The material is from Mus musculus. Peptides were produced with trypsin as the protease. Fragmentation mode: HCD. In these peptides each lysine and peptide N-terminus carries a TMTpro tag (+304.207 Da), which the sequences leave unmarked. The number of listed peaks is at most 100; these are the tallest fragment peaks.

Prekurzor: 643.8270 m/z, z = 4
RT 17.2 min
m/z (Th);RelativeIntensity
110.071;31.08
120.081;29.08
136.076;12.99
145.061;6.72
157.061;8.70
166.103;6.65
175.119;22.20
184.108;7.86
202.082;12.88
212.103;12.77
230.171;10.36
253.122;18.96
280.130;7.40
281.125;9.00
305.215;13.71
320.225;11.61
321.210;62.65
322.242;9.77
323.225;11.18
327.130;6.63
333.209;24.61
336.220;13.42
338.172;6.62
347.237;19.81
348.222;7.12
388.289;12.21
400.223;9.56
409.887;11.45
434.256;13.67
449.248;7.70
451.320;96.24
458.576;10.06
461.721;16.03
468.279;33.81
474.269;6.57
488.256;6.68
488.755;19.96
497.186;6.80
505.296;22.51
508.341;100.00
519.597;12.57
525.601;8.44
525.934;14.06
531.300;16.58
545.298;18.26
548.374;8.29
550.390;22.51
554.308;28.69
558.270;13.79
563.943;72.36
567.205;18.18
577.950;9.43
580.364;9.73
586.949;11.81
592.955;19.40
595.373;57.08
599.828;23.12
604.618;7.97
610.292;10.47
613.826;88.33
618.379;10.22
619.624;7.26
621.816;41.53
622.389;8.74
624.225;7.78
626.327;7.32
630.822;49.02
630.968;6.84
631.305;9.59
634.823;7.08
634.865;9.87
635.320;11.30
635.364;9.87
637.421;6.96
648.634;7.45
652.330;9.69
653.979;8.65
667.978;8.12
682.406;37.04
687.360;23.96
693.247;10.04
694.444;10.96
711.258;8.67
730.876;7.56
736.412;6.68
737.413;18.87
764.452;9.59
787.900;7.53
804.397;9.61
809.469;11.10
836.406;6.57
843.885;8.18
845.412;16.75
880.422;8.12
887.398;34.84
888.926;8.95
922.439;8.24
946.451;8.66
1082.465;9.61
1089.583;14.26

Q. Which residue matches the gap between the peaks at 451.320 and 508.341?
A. The peaks are 57.021 apart, matching glycine (G) with residue mass 57.021.

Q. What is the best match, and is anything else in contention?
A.
  EREEQIHFSNDSNSSGK	0.99

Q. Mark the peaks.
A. imm. H (110.071), imm. F (120.081), int SG (145.061), int SN (202.082), intact tag (305.215), b1 (434.256), y1 (451.320), b8+++ (458.576), b5++ (488.755), y2 (508.341), b10+++ (525.601), b10+++ iso1 (525.934), b6++ (545.298), b11+++ (563.943), b12+++ (592.955), y3 (595.373), b7++ (613.826), b13+++ (630.968), b13+++ iso1 (631.305), y4 (682.406), b8++ (687.360), b9++ (730.876), b10++ (787.900), b11-H2O++ (836.406), b11++ (845.412), b12-NH3++ (880.422), b12++ (888.926), b6 (1089.583)

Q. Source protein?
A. Isoform 4 of Microtubule-associated protein 4 (Map4, P27546-4), residues 391 to 407; number of other genes with the same peptide: 1.

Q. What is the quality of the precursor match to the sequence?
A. The theoretical value, m/z 643.8275, yields a relative error of -0.8 ppm.